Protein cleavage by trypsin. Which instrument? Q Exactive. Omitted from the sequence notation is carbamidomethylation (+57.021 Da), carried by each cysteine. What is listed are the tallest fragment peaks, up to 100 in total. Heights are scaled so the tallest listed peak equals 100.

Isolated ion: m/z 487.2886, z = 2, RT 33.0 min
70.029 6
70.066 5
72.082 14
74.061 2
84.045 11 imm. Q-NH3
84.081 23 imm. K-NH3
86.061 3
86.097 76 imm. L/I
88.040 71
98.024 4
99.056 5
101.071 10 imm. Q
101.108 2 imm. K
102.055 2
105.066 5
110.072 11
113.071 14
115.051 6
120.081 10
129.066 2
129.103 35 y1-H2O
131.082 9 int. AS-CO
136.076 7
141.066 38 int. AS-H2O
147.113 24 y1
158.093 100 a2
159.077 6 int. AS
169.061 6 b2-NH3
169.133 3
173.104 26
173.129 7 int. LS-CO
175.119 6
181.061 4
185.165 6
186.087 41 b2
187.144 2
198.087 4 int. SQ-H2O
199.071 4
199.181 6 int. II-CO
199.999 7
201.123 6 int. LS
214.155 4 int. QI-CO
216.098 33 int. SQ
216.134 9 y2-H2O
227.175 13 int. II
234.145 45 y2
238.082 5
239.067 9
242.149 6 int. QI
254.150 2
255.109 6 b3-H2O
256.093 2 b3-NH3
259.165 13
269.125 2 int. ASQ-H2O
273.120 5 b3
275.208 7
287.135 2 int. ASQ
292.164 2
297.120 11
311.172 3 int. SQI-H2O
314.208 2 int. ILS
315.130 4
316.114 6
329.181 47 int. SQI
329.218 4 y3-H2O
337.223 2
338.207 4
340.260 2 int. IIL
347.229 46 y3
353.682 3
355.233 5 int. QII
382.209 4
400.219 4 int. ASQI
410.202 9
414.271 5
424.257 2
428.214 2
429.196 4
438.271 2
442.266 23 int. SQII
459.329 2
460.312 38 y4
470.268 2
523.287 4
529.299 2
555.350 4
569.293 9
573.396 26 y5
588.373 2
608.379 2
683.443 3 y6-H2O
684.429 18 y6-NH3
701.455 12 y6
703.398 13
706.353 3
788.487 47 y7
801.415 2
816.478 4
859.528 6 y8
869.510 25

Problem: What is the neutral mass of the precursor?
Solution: (m/z − 1.00728) × 2 = 972.563 Da.

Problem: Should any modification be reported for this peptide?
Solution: No modifications to list.

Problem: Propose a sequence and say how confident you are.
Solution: {"NASQIILSK": "near certain"}

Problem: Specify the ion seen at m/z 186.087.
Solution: For m/z 186.087, the assignment is b2: the first 2 residues (NA), charge 1+.

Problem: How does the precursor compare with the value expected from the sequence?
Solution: Computed m/z 487.2875, giving +2.3 ppm error.